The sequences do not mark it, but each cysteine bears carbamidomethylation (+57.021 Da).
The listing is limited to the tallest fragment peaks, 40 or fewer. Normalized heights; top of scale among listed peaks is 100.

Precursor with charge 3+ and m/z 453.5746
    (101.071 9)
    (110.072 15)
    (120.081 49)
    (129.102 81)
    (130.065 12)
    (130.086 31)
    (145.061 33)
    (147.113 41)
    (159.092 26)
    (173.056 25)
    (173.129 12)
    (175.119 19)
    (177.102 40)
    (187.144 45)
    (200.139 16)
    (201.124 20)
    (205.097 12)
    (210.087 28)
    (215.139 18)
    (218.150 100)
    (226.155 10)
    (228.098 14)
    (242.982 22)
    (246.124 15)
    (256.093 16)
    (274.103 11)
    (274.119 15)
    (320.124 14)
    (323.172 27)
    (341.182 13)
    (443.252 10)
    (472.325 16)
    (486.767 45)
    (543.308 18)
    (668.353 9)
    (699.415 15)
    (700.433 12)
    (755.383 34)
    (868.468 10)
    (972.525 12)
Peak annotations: 147.113 (y1) | 218.150 (y2) | 699.415 (y6) | 443.252 (y7²⁺) | 972.525 (y8) | 486.767 (y8²⁺) | 543.308 (y9²⁺) | 173.056 (b2) | 274.103 (b3) | 129.102 (y1-H2O) | 130.086 (y1-NH3) | 200.139 (y2-H2O) | 201.124 (y2-NH3) | 868.468 (y7-NH3) | 256.093 (b3-H2O) | 145.061 (a2) | 187.144 (internal TL-CO) | 215.139 (internal TL) | 246.124 (internal SW-CO) | 274.119 (internal SW) | 159.092 (W immonium)
Candidate sequences:
1. N(+0.98)GTLSWLRPDAK (confidence 0.98)
Theoretical neutral mass: 1357.6990 Da; Intensity explained: 62%; Cleavages seen: 7 of 11; Species: Vibrio anguillarum; Residues whose order the peaks leave open: N1-G2, L7-D10

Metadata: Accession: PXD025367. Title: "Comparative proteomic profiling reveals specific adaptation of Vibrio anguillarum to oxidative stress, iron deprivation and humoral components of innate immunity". organism=Vibrio anguillarum. Cultures in LB with 2% salt (LBs20) at 25°C harvested at several OD600 values or grown in M9va with salmon serum; pellet and secretome separated, bead homogenization, TCA precipitation, trypsin digestion, nanoLC-MS/MS on Ultimate 3000 with Q Exactive. Proteolysis was carried out with trypsin. Fragmentation by HCD; spectra measured on Q Exactive.